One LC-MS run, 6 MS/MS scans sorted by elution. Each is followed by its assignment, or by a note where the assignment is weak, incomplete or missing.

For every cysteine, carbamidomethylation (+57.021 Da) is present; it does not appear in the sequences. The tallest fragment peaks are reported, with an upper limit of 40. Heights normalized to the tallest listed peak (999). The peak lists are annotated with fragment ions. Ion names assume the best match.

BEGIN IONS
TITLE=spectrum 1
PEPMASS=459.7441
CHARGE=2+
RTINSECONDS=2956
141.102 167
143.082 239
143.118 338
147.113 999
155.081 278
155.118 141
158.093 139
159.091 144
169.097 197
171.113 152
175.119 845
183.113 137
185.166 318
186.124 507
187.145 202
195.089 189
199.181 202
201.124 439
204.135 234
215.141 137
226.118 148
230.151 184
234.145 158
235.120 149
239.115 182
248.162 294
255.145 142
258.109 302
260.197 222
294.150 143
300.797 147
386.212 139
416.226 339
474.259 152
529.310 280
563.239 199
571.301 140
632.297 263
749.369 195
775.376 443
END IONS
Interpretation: unassigned

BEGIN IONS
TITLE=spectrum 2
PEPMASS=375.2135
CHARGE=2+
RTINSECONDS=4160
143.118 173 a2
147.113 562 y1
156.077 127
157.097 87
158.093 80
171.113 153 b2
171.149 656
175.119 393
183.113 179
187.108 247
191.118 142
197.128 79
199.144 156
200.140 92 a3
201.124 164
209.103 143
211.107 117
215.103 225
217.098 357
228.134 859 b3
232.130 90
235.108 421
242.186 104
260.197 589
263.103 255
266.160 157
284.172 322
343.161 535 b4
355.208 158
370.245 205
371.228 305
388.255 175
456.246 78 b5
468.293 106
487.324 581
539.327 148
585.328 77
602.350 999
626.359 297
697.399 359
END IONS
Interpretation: VAGDIFK (very low)
Likely interfering peptide: VVAGVASALAHK [z=3] - 199.144 = b2 | 284.172 = y2 | 355.208 = y3 | 468.293 = y4 | 539.327 = y5 | 626.359 = y6 | 697.399 = y7

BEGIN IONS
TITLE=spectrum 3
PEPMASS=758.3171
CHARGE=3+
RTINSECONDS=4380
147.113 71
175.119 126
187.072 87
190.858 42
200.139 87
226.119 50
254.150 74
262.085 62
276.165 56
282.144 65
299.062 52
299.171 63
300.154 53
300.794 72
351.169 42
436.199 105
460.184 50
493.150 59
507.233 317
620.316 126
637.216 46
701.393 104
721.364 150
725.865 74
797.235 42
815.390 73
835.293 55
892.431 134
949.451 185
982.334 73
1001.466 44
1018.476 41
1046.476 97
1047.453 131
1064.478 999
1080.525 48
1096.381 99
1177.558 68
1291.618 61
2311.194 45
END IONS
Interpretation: no reliable match

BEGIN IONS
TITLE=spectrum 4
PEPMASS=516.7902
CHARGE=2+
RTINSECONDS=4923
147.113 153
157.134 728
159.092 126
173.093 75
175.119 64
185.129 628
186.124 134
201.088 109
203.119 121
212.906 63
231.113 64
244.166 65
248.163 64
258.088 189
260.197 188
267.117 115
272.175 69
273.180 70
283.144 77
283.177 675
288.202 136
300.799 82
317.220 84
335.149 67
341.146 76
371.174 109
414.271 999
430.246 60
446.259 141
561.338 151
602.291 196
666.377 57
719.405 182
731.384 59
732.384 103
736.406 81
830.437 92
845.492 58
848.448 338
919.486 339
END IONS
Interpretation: not identified

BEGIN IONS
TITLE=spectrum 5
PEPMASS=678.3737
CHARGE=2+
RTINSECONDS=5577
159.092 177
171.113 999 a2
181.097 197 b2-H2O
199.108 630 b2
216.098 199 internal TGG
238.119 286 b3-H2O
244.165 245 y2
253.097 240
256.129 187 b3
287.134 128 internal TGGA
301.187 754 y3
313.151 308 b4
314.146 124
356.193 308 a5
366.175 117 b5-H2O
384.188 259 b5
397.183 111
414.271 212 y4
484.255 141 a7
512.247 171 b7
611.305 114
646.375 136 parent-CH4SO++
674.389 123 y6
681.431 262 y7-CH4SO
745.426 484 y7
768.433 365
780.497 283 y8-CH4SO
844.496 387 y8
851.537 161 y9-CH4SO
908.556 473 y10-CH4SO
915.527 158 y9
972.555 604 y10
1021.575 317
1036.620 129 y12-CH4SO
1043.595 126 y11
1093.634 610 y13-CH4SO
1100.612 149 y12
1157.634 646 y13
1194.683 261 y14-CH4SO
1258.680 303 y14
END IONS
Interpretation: PTGGAGAVAM[+15.9949]LIGPK (fairly high)
PTMs: oxidation on M10 | Molecular formula: C59H102N16O18S | Share of listed intensity explained: 88% | Residues whose order the peaks leave open: M10-L11, P14-K15

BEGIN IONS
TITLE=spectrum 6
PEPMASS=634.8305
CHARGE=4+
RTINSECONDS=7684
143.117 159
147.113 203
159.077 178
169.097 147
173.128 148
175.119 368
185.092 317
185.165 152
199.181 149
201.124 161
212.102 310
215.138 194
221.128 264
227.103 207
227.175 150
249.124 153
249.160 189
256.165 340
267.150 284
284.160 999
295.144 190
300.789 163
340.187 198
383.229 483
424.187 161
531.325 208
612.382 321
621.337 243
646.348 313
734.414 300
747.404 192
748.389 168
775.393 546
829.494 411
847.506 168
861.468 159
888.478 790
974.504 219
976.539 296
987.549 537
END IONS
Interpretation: not identified

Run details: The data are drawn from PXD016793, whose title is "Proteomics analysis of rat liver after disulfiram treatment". The biological material was derived from Rattus norvegicus. The enzyme used for digestion was trypsin. The spectra come from Q Exactive, and fragmentation was by HCD.